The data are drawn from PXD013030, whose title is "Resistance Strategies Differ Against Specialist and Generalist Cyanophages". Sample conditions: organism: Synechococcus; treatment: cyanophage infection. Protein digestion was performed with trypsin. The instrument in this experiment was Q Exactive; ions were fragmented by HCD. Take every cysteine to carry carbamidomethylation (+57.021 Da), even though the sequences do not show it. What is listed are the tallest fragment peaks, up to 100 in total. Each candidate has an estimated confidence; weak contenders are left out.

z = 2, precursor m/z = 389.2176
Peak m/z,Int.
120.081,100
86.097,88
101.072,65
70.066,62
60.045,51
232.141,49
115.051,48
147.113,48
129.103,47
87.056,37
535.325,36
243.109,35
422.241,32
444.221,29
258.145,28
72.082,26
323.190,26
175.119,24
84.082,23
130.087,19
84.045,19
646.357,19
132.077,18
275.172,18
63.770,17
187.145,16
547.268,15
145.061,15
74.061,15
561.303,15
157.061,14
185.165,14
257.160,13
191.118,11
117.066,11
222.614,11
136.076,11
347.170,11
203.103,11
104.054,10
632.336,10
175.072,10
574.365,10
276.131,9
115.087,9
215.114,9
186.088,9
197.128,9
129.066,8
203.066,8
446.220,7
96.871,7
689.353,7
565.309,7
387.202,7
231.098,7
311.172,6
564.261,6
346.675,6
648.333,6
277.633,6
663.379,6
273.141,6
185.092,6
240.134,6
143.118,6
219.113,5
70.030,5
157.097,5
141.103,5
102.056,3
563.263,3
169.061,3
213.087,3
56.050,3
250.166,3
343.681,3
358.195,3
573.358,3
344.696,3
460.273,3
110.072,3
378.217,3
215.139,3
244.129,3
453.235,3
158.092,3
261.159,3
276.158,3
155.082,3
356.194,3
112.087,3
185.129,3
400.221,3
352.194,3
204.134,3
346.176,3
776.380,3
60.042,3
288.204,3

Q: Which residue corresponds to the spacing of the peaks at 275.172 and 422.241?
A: They sit 147.069 apart, and that matches phenylalanine (F) (residue mass 147.068).

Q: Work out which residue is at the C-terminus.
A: Lysine, symbol K.

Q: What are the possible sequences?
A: GGQLFQK, very strong, 98%

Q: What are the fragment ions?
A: 84.045 is imm. Q-NH3, 84.082 is imm. K-NH3, 86.097 is imm. L/I, 87.056 is a(2)+, 101.072 is imm. Q, 115.051 is b(2)+, 120.081 is imm. F, 129.103 is y(1)-H2O+, 130.087 is y(1)-NH3+, 147.113 is y(1)+, 215.114 is a(3)+, 243.109 is b(3)+, 257.160 is y(2)-H2O+, 258.145 is y(2)-NH3+, 275.172 is y(2)+, 352.194 is y(6)-NH3++, 356.194 is b(4)+, 422.241 is y(3)+, 535.325 is y(4)+, 646.357 is y(5)-NH3+, 663.379 is y(5)+